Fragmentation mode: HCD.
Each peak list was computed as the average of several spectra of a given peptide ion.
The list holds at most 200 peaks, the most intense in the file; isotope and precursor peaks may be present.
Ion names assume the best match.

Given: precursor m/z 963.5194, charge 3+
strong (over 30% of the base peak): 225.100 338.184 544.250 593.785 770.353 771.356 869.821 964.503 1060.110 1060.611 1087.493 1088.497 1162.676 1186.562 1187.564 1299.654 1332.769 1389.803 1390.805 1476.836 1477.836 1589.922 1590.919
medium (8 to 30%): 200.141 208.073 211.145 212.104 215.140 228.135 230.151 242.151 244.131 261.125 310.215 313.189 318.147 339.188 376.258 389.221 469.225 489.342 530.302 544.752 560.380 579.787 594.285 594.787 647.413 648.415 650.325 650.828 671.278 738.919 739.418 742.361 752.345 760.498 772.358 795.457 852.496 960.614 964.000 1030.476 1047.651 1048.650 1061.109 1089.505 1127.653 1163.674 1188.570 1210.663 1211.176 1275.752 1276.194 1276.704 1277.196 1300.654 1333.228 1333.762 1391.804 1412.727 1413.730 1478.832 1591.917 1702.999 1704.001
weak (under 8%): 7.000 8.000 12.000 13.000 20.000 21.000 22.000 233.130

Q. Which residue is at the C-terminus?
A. K, lysine.

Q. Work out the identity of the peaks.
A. y3 at 376.26, y4 at 489.34, y5 at 560.38, y6 at 647.41, y7 at 760.50, y9 at 960.61, y10 at 1047.65, y11 at 1162.68, y12 at 1275.75, y13 at 1332.77, y14 at 1389.80, y15 at 1476.84, y15^2+ at 738.92, y16 at 1589.92, y16^2+ at 795.46, y17 at 1703.00, y21^2+ at 1060.11, y24^2+ at 1210.66, y25^2+ at 1276.19, b2 at 225.10, b3 at 338.18, b4 at 469.23, b6 at 671.28, b7 at 770.35, b9 at 1030.48, b10 at 1087.49, b10^2+ at 544.25, b11 at 1186.56, b11^2+ at 593.79, b12 at 1299.65, b12^2+ at 650.33, b13 at 1412.73, b7-18 at 752.35, a7 at 742.36, internal IT at 215.14, internal GGL at 228.14, internal TK at 230.15, internal PY-28 at 233.13, internal PY at 261.13, internal PYG at 318.15, internal PYGVL at 530.30, b3 isotope at 339.19, b10^2+ isotope at 544.75, b11^2+ isotope at 594.29, b11^2+ 2nd isotope at 594.79, y6 isotope at 648.42, b12^2+ isotope at 650.83, y15^2+ isotope at 739.42, b7 isotope at 771.36, b7 2nd isotope at 772.36, y10 isotope at 1048.65, y21^2+ isotope at 1060.61, y21^2+ 2nd isotope at 1061.11, b10 isotope at 1088.50, b10 2nd isotope at 1089.51, y11 isotope at 1163.67, b11 isotope at 1187.56, b11 2nd isotope at 1188.57, y24^2+ isotope at 1211.18, y25^2+ isotope at 1276.70, y25^2+ 2nd isotope at 1277.20, b12 isotope at 1300.65, y13 isotope at 1333.76, y14 isotope at 1390.81, y14 2nd isotope at 1391.80, b13 isotope at 1413.73, y15 isotope at 1477.84, y15 2nd isotope at 1478.83, y16 isotope at 1590.92, y16 2nd isotope at 1591.92, y17 isotope at 1704.00

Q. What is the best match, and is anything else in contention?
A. SHLMSDVPYGVLLSGGLDSSIISAITKK
P(correct): 99%

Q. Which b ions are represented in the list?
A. b2, b3, b4, b6, b7, b9, b10, b11, b12 and b13.